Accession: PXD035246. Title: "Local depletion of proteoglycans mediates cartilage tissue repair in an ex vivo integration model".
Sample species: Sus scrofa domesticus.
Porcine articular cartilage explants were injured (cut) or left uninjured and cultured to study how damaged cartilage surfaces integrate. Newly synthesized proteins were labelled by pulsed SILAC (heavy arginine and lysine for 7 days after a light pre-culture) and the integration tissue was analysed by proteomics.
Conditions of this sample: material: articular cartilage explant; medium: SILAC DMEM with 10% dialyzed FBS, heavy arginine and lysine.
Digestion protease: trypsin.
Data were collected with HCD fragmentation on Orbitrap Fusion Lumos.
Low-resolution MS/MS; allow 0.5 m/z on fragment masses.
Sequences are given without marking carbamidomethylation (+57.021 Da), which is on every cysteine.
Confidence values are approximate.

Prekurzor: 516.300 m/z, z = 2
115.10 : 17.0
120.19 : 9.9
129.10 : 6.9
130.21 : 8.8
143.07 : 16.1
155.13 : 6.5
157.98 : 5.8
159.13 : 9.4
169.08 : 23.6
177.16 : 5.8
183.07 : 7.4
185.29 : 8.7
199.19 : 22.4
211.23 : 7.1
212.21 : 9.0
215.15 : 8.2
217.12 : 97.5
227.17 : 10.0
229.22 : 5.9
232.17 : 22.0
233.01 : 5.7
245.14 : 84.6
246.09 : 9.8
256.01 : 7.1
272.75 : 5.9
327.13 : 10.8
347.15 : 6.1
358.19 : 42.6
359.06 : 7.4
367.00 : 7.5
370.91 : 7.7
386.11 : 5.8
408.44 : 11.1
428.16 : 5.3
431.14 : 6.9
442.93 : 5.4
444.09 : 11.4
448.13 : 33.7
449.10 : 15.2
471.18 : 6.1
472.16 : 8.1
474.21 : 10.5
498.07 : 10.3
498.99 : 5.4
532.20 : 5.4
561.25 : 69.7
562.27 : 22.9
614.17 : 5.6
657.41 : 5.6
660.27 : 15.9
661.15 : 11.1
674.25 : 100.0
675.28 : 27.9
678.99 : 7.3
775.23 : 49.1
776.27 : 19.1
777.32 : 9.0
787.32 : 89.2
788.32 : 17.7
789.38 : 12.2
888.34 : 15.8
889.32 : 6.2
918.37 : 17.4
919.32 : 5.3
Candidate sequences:
1. LMILITDGR (prob. 99%)
Formula: C45H82N12O13S; Intensity explained: 58%; Cleavages seen: 7 of 8; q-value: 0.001; Neutral mass: 1030.585 Da
Fragment matches: 232.17 [y2]; 347.15 [y3]; 448.13 [y4]; 561.25 [y5]; 674.25 [y6]; 787.32 [y7]; 918.37 [y8]; 245.14 [b2]; 358.19 [b3]; 471.18 [b4]; 157.98 [y1-NH3]; 431.14 [y4-NH3]; 227.17 [b2-H2O]; 217.12 [a2]; 359.06 [b3 13C]; 562.27 [y5 13C]; 675.28 [y6 13C]; 788.32 [y7 13C]; 919.32 [y8 13C]